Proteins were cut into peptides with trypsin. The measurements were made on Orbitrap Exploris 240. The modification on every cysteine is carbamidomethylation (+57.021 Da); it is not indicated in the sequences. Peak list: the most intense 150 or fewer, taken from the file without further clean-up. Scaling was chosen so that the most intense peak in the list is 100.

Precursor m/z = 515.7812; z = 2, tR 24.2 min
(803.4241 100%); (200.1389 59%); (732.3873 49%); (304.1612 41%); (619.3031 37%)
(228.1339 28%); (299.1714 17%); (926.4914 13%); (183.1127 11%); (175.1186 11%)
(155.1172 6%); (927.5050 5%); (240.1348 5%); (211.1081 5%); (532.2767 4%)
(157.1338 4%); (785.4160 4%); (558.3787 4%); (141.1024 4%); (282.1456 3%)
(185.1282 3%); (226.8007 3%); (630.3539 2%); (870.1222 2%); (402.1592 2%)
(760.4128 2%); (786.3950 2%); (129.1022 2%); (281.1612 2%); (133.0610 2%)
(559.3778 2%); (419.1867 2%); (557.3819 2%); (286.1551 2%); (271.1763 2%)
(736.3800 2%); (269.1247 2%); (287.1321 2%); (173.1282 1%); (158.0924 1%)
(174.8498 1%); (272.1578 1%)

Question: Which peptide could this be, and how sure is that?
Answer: NLALSIDER, 99%

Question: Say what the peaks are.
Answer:
803.4241,y7
200.1389,a2
732.3873,y6
304.1612,y2
619.3031,y5
228.1339,b2
299.1714,b3
175.1186,y1
211.1081,b2-NH3
532.2767,y4
157.1338,internal-LA-CO
785.4160,y7-H2O
282.1456,b3-NH3
185.1282,internal-LA
402.1592,y3-NH3
786.3950,y7-NH3
281.1612,b3-H2O
419.1867,y3
271.1763,a3
287.1321,y2-NH3
158.0924,y1-NH3
272.1578,internal-ALS